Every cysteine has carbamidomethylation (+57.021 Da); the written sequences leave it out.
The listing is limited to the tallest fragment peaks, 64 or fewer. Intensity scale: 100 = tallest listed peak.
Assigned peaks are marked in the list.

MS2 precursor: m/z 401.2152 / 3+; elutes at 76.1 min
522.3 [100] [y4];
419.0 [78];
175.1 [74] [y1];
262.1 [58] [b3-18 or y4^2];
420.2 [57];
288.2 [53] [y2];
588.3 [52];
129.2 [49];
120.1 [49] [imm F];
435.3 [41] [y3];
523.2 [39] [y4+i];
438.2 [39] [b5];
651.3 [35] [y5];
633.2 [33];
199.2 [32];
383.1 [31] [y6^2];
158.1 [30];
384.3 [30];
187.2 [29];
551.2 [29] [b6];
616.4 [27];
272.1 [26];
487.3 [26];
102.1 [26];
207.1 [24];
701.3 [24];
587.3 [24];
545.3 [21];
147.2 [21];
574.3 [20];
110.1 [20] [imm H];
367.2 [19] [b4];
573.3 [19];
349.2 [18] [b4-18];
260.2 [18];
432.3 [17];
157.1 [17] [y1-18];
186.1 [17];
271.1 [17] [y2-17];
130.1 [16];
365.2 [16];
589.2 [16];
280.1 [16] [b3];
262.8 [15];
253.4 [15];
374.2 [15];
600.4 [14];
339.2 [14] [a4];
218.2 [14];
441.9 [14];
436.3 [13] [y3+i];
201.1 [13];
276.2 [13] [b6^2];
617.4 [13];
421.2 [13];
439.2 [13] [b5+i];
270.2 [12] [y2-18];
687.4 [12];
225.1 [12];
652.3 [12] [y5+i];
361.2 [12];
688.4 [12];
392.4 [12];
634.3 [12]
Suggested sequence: AAHSALESFLR
Confidence in the match: confident, 99%
Modifications: none | Elemental formula: C53H84N16O16 | Calculated mass: 1200.6251 Da | Share of listed intensity explained: 44% | Backbone bonds with an ion: 8 of 10 | Residues the ladder does not order: A1-H3

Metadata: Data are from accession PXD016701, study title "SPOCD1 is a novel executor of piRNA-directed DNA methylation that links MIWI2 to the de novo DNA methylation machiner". Sample: Mus musculus. Experimental condition: material: foetal testis; time: embryonic day 16.5; genotype: Spocd1 HA-tagged (Spocd1HA/+); treatment: benzonase; extract: anti-HA immunoprecipitation. Proteolytic enzyme: trypsin. The peptide ions were fragmented by HCD; the mass spectrometer was Orbitrap Fusion Lumos. MS2 resolution: low (0.5 m/z tolerance).